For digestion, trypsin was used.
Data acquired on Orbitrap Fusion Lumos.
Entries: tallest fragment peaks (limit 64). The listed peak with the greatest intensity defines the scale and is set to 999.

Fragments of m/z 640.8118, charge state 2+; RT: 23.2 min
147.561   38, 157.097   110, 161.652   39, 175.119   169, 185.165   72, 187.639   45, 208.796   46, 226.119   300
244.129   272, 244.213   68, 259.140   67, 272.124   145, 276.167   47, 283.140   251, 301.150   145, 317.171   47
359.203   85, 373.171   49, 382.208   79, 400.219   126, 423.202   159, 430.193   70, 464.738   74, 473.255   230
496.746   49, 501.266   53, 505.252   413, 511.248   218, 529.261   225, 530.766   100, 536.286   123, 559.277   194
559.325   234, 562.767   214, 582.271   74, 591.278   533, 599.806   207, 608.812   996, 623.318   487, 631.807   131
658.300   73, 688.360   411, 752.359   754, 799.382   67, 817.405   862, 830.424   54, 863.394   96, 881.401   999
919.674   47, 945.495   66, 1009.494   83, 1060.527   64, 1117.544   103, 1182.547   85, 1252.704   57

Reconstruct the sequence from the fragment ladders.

Precursor (2+) at m/z 640.8118: neutral mass 1279.609 Da.

y series read C-terminus first; origin at water plus a proton (19.018):
y1 175.119: +156.101 = R
y2 276.167: +101.048 = T
y3 423.202: +147.035 = M(+15.99)
y4 536.286: +113.084 = L/I
y5 623.318: +87.032 = S
y6 752.359: +129.041 = E
y7 881.401: +129.042 = E
y8 1009.494: +128.093 = K
Interval from the last y ion to the full peptide (MH+): 271.12 = possibly D + R

Start at 1.007 (a proton) and follow the b series from the N-terminus:
b 157.097: +156.090 = possibly R, or G + V
b 272.124: +115.027 = D
b 400.219: +128.095 = K
b 529.261: +129.042 = E
b 658.300: +129.039 = E

Reading, N- to C-terminus: (156.090 Da)DKEESLM(ox)TR (unresolved stretches are given as masses). Any L could be I.

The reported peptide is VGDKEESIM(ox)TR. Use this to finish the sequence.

VG accounts for the 156.090 gap (calc. 156.090).
Peptide mass: 1279.608 Da (calculated).

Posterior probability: 99%
Peaks accounted for:
- 881.401: y7
- 608.812: parent-CH4SO++
- 817.405: y7-CH4SO
- 752.359: y6
- 591.278: y10++
- 623.318: y5
- 505.252: y8++
- 688.360: y6-CH4SO
- 244.129: a3
- 473.255: y8-CH4SO++
- 529.261: b5
- 511.248: b5-H2O
- 562.767: y9++
- 559.277: y10-CH4SO++
- 175.119: y1
- 423.202: y3
- 272.124: b3
- 301.150: GDK internal
- 631.807: parent-H2O++
- 400.219: b4
- 536.286: y4
- 157.097: b2
- 1117.544: y10-CH4SO
- 530.766: y9-CH4SO++
- 863.394: y7-H2O
- 359.203: y3-CH4SO
- 1009.494: y8
- 382.208: b4-H2O
- 582.271: y10-H2O++
- 658.300: b6
- 430.193: GDKE internal
- 259.140: y2-NH3
- 945.495: y8-CH4SO
- 1060.527: y9-CH4SO
- 501.266: a5
- 373.171: b7++
- 276.167: y2